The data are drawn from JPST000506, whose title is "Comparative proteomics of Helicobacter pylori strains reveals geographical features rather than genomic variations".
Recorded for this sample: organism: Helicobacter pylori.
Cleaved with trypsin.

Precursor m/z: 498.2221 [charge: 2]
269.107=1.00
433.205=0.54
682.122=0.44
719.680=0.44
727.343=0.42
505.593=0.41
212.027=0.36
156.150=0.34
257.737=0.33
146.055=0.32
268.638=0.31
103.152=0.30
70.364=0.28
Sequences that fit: {"MHNTSYSR": 0.60}
Interpreted peaks: b2+ 269.107; y6+ 727.343